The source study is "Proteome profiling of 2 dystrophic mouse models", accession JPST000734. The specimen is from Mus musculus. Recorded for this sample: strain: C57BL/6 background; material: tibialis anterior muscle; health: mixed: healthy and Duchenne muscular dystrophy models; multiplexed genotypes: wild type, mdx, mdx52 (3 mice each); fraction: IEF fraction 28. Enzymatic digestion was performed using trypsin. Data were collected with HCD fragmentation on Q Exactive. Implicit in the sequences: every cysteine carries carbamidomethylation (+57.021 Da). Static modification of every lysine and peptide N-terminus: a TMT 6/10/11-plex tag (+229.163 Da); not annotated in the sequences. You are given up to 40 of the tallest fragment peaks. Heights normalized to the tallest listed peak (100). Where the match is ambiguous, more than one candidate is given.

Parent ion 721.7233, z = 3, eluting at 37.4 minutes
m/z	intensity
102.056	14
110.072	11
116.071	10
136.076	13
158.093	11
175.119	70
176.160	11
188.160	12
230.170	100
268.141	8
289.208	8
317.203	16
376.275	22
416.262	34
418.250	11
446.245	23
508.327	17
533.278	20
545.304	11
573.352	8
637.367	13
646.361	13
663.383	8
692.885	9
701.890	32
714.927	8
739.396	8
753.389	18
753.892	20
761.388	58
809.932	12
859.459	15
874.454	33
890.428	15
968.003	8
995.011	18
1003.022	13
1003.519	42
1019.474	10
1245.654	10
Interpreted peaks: y1 175.119, y3 416.262, y4 545.304, y6++ 508.327, y8++ 637.367, y9++ 701.890, y12++ 859.459, b1 317.203, b2 446.245, b3 533.278, b4 646.361, b5 761.388, b6 890.428, b7 1019.474, b9++ 753.389, b10++ 809.932, b11++ 874.454, y1-NH3 158.093, y9-H2O++ 692.885, a1 289.208, a2 418.250, imm(E) 102.056, intact tag 230.170, b9++ isotope 753.892
Likeliest peptide: SESLDEEEKLELQR (confidence 0.99)
Mods: only the fixed ones
Elemental formula: C86[13C]8H157N21[15N]2O34
Theoretical neutral mass: 2162.1472 Da
Error: +0.4 ppm
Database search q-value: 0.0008
From protein: cAMP-regulated phosphoprotein 21 (Arpp21, Q9DCB4)
Neutral mass: 2162.148 Da
Order taken from the database: L12-Q13